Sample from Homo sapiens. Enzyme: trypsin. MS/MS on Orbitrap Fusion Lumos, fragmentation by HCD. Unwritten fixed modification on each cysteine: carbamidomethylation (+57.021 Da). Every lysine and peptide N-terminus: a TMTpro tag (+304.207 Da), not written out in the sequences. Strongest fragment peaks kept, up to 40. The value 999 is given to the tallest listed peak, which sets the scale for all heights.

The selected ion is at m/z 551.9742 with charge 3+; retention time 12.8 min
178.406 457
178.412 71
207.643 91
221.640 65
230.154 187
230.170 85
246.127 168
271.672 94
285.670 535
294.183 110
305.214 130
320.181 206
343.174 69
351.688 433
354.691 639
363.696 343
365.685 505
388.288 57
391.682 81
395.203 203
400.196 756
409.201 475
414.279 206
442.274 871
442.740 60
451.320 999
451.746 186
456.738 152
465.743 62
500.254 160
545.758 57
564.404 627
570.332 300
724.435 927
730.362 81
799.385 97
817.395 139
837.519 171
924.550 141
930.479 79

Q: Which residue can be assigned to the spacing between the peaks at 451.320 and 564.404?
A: A difference of 113.084 is observed; it matches leucine or isoleucine (L/I), residue mass 113.084.

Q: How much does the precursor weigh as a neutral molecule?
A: Evaluating 3 × (m/z − 1.00728) gives 1652.901 Da.

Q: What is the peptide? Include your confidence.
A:
- HQCSICLK | very strong

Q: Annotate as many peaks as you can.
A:
* 221.640 = b1^2
* 285.670 = b2^2
* 305.214 = whole tag
* 365.685 = b3^2
* 400.196 = b4-18^2
* 409.201 = b4^2
* 414.279 = a1
* 442.274 = b1
* 451.320 = y1
* 456.738 = b5-18^2
* 465.743 = b5^2
* 545.758 = b6^2
* 564.404 = y2
* 570.332 = b2
* 724.435 = y3
* 730.362 = b3
* 799.385 = b4-18
* 817.395 = b4
* 837.519 = y4
* 924.550 = y5
* 930.479 = b5

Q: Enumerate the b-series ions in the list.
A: b1, b2, b3, b4, b5 and b6.

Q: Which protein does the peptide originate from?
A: Zinc finger protein 579 (ZNF579, Q8NAF0), residues 270 to 277.

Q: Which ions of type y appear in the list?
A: y1, y2, y3, y4 and y5.

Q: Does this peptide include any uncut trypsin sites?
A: None present.